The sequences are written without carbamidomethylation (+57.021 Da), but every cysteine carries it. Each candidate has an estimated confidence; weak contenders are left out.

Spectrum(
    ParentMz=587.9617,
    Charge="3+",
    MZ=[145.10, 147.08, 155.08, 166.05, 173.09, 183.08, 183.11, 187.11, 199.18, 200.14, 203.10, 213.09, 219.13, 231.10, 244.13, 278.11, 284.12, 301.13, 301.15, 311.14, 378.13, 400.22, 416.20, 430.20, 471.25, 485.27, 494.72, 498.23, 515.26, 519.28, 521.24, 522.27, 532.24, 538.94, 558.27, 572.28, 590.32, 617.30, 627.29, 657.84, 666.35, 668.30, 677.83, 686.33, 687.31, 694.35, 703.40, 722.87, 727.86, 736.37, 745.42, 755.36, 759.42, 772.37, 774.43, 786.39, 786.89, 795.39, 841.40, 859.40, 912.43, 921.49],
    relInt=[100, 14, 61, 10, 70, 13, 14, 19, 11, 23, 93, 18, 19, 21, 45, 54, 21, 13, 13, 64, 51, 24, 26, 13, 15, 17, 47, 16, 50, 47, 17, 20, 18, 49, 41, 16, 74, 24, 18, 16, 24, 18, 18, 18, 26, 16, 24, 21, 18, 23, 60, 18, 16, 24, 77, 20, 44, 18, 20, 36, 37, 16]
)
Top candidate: ATEEKYHEALAKGDVT
Confidence: 99%
PTMs: none | Precursor mass error: +2.9 ppm | Bond coverage: 8 of 15 | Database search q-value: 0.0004 | Source protein: Superoxide dismutase [Mn], mitochondrial (Sod2, P09671) | Location: 64-79 | Precursor neutral mass: 1760.863 Da | Residues the ladder does not order: A1-T2, K5-H7, K12-D14, V15-T16
Assignments:
219.13 y2
519.28 y5
590.32 y6
703.40 y7
774.43 y8
666.35 y12 2+
795.39 y14 2+
173.09 b2
859.40 b7
430.20 b7 2+
494.72 b8 2+
772.37 b14 2+
657.84 y12-NH3 2+
786.39 y14-H2O 2+
155.08 b2-H2O
284.12 b3-H2O
521.24 b9-H2O 2+
145.10 a2
200.14 internal-AK
203.10 internal-TE-CO
213.09 internal-TE-H2O
231.10 internal-TE
301.13 internal-YH
301.15 internal-KGD
400.22 internal-KGDV
558.27 internal-EKYH

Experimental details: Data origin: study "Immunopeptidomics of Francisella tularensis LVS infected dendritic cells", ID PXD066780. The study identifies MHC class II peptides from Francisella tularensis presented by mouse bone marrow-derived dendritic cells infected with the LVS strain or its dsbA deletion mutant, with lipopolysaccharide-stimulated uninfected cells as controls. It also compares the proteomes of in vitro cultured LVS and LVS dsbA mutant bacteria by label-free quantitation. Digestion: none; peptides measured without protease treatment. Note that the instrument was Q Exactive.